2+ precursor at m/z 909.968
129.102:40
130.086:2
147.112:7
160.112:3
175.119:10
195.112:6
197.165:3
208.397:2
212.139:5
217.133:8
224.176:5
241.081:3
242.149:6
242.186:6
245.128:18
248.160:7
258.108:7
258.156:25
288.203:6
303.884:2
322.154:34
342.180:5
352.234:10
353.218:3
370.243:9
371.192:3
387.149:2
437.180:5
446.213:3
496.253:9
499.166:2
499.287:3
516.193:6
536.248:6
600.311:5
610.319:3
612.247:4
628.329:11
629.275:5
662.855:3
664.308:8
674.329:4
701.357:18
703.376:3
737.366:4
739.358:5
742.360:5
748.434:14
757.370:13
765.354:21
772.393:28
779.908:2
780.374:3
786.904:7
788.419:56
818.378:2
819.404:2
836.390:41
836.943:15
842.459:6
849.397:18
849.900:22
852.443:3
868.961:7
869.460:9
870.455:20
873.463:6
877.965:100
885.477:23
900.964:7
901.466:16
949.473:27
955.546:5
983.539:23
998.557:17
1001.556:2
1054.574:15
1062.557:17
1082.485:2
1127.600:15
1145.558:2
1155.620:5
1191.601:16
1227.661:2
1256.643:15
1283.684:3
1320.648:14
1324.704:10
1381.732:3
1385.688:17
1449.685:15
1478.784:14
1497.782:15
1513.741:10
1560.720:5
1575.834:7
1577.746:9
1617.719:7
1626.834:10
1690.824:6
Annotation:
  175.119 y(1)
  224.176 b(2)-H2O
  242.186 b(2)
  258.156 y(2)-CH4SO
  322.154 y(2)
  352.234 b(3)-H2O
  353.218 b(3)-NH3
  370.243 b(3)
  371.192 internal LQE
  387.149 internal QEE
  437.180 y(3)
  499.287 b(4)
  516.193 internal QEEE
  536.248 y(4)
  600.311 y(5)-CH4SO
  610.319 b(5)-H2O
  628.329 b(5)
  664.308 y(5)
  701.357 y(6)-CH4SO
  739.358 b(6)-H2O
  757.370 b(6)
  765.354 y(6)
  772.393 y(7)-CH4SO
  780.374 y(13)-H2O++
  818.378 y(7)-H2O
  836.390 y(7)
  842.459 a(7)
  852.443 b(7)-H2O
  870.455 b(7)
  877.965 precursor-CH4SO++
  885.477 y(8)-CH4SO
  900.964 precursor-H2O++
  949.473 y(8)
  955.546 a(8)
  983.539 b(8)
  998.557 y(9)-CH4SO
  1054.574 b(9)
  1062.557 y(9)
  1127.600 y(10)-CH4SO
  1155.620 b(10)
  1191.601 y(10)
  1256.643 y(11)-CH4SO
  1283.684 b(11)
  1320.648 y(11)
  1385.688 y(12)-CH4SO
  1449.685 y(12)
  1497.782 b(13)
  1513.741 y(13)-CH4SO
  1560.720 y(13)-NH3
  1577.746 y(13)
  1626.834 y(14)-CH4SO
  1690.824 y(14)
Best match: KLQEEELLATQVDM[Oxidation]R - confident, 99%
Calculated mass: 1817.9193 Da
Intensity explained: 64%
Bonds covered: 14 of 14
From protein: Coiled-coil domain-containing protein 50 (CCDC50, Q8IVM0)
Stretches of unproven order: none

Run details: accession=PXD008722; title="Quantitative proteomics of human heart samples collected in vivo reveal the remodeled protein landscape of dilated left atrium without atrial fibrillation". Derived from Homo sapiens. The sample: material: right atrium biopsy; clinical group: mitral valve regurgitation; fraction: 12. The protease here was trypsin. Precursors were fragmented using HCD; instrument: Q Exactive.